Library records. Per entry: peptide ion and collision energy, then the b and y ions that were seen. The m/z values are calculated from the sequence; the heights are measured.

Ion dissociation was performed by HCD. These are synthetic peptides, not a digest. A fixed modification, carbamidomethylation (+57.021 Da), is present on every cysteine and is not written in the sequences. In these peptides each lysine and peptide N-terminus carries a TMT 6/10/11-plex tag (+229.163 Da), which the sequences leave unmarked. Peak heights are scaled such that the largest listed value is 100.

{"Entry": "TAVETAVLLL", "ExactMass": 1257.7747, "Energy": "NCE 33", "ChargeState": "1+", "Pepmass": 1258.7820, "MZ": [245.1860, 331.2179, 402.2550, 501.3234, 630.3660, 731.4137, 802.4508, 901.5192, 1014.6033, 1127.6874], "height": [2, 16, 39, 44, 46, 52, 100, 88, 37, 8], "annotation": ["y2", "b1", "b2", "b3", "b4", "b5", "b6", "b7", "b8", "b9"]}

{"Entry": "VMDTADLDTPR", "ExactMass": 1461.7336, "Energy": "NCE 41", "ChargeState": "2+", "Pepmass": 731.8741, "MZ": [175.1190, 272.1717, 329.2386, 373.2194, 460.2791, 488.2463, 575.3060, 601.3304, 676.3537, 747.3909, 787.3945, 862.4178, 888.4421, 975.5018, 1003.4691, 1090.5288, 1134.5095], "height": [85, 44, 61, 100, 21, 8, 72, 57, 23, 14, 5, 73, 27, 5, 6, 27, 9], "annotation": ["y1", "y2", "b1", "y3", "b2", "y4", "b3", "y5", "b4", "b5", "y7", "b6", "y8", "b7", "y9", "b8", "y10"]}

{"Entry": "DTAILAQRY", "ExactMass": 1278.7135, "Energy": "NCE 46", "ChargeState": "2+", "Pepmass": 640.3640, "MZ": [182.0812, 338.1823, 345.1971, 446.2448, 466.2408, 517.2819, 537.2780, 630.3660, 650.3621, 743.4501, 763.4461, 814.4872, 834.4832, 935.5309], "height": [6, 3, 28, 31, 3, 100, 5, 78, 5, 27, 4, 7, 4, 11], "annotation": ["y1", "y2", "b1", "b2", "y3", "b3", "y4", "b4", "y5", "b5", "y6", "b6", "y7", "y8"]}

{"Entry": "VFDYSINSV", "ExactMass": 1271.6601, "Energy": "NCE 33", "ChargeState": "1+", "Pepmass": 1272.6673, "MZ": [319.1612, 329.2386, 476.3070, 591.3340, 754.3973, 841.4293, 954.5134, 1068.5563, 1155.5884], "height": [1, 34, 17, 100, 33, 58, 17, 16, 6], "annotation": ["y3", "b1", "b2", "b3", "b4", "b5", "b6", "b7", "b8"]}

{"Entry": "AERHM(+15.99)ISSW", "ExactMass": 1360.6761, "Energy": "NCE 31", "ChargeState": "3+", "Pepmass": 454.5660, "MZ": [205.0972, 292.1292, 293.6791, 301.2073, 362.2086, 430.2499, 435.7263, 492.2683, 535.7844, 579.3004, 586.3510, 723.4099], "height": [91, 38, 7, 3, 25, 4, 64, 35, 100, 90, 13, 4], "annotation": ["y1", "y2", "b3^2+", "b1", "b4^2+", "b2", "b5^2+", "b6^2+", "b7^2+", "b8^2+", "b3", "b4"]}

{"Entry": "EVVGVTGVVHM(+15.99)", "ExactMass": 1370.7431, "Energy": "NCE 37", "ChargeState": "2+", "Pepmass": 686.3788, "MZ": [166.0532, 303.1122, 359.2128, 402.1806, 458.2812, 557.3496, 603.8558, 614.3711, 659.3181, 713.4395, 814.4872, 871.5087, 970.5771, 1069.6455], "height": [9, 43, 20, 6, 28, 33, 6, 49, 1, 45, 24, 100, 86, 43], "annotation": ["y1", "y2", "b1", "y3", "b2", "b3", "b10^2+", "b4", "y6", "b5", "b6", "b7", "b8", "b9"]}

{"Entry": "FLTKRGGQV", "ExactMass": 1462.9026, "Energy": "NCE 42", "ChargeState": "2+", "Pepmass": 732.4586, "MZ": [377.2386, 474.8178, 490.3227, 516.2889, 544.3429, 552.8683, 591.3704, 609.8898, 673.9191, 873.5468, 974.5944, 1087.6785], "height": [100, 7, 44, 21, 13, 21, 26, 19, 25, 13, 21, 28], "annotation": ["b1", "b4^2+", "b2", "y5", "y8^2+", "b5^2+", "b3", "b7^2+", "b8^2+", "y6", "y7", "y8"]}

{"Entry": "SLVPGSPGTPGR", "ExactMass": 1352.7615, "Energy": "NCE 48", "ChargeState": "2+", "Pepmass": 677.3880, "MZ": [175.1190, 232.1404, 317.2022, 329.1932, 413.2143, 430.2863, 487.2623, 529.3547, 584.3151, 671.3471, 683.4290, 728.3686, 770.4610, 825.4213, 924.4897, 1037.5739], "height": [24, 2, 100, 25, 3, 86, 1, 41, 12, 2, 6, 3, 4, 20, 3, 1], "annotation": ["y1", "y2", "b1", "y3", "y9^2+", "b2", "y5", "b3", "y6", "y7", "b5", "y8", "b6", "y9", "y10", "y11"]}

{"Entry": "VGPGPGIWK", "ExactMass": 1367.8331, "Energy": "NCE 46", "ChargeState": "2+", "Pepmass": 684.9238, "MZ": [329.2386, 376.2757, 386.2601, 483.3128, 540.3343, 562.3550, 675.4391, 694.4086, 732.4606, 807.4926, 829.5134, 886.5348, 983.5876, 993.5719, 1040.6090], "height": [73, 79, 66, 6, 33, 100, 13, 37, 16, 7, 26, 19, 16, 3, 10], "annotation": ["b1", "y1", "b2", "b3", "b4", "y2", "y3", "b6", "y4", "b7", "y5", "y6", "y7", "b8", "y8"]}

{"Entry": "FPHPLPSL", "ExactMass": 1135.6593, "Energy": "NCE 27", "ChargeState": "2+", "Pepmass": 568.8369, "MZ": [219.1339, 316.1867, 354.7052, 377.2386, 411.2472, 429.2708, 459.7736, 503.2896, 526.3235, 611.3503, 708.4031, 821.4871], "height": [3, 100, 10, 4, 64, 2, 3, 6, 11, 38, 2, 59], "annotation": ["y2", "y3", "b4^2+", "b1", "b5^2+", "y4", "b6^2+", "b7^2+", "y5", "b3", "b4", "b5"]}

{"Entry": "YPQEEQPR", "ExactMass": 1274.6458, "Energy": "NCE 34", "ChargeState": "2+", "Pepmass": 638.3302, "MZ": [175.1190, 272.1717, 393.2336, 400.2303, 442.2170, 490.2863, 529.2729, 618.3448, 658.3155, 747.3875, 786.3741, 876.4301, 883.4268, 1004.4886], "height": [8, 16, 100, 24, 8, 1, 15, 7, 2, 9, 1, 9, 38, 8], "annotation": ["y1", "y2", "b1", "y3", "y7^2+", "b2", "y4", "b3", "y5", "b4", "y6", "b5", "y7", "b6"]}